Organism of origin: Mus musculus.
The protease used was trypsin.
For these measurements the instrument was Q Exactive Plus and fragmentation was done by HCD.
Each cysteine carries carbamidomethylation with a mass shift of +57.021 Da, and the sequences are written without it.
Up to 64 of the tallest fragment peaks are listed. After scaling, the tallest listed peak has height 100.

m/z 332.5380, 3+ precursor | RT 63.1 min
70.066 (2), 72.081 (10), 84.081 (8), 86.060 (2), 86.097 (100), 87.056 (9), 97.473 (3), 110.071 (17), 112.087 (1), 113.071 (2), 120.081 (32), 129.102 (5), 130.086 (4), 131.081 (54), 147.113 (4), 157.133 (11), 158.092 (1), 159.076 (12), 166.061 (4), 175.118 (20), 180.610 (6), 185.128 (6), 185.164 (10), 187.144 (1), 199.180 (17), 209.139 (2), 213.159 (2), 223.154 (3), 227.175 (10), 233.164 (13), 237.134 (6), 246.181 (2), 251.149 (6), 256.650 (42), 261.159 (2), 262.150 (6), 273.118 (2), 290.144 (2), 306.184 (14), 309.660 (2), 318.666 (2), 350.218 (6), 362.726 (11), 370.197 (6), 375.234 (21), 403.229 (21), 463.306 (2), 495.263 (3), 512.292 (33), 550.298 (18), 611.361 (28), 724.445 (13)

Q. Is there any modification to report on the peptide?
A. No modification to report.

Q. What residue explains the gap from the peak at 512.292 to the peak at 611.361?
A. Gap: 99.069 | Match: valine (V) | Residue mass: 99.068

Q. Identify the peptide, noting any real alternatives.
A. SAILVHLSR
Conf.: almost certain, 99%

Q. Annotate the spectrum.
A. y1 +R = 175.118 | y2 +S = 262.150 | y3 +L = 375.234 | y4 +H = 512.292 | y4 2+ = 256.650 | y5 +V = 611.361 | y5 2+ = 306.184 | y6 +L = 724.445 | y6 2+ = 362.726 | b2 +SA = 159.076 | y1-NH3 = 158.092 | y4-NH3 = 495.263 | a2 = 131.081 | int(AI-CO) = 157.133 | int(AI) = 185.128 | int(LV-CO) = 185.164 | int(IL-CO) = 199.180 | int(VH-CO) = 209.139 | int(LV) = 213.159 | int(HL-CO) = 223.154 | int(IL) = 227.175 | int(VH) = 237.134 | int(HL) = 251.149 | int(LVH) = 350.218 | immonium V = 72.081 | immonium L/I = 86.097 | immonium H = 110.071 | immonium R-NH3 = 112.087

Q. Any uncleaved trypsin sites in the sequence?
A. None were missed.

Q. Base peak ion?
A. mz=86.097; ion=immonium L/I; description=the immonium ion of leucine or isoleucine

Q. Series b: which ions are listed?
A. b2.

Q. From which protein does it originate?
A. Glutamine amidotransferase-like class 1 domain-containing protein 3, mitochondrial (Gatd3, Q9D172), residues 62 to 70 (not unique: other genes encoding it, 1).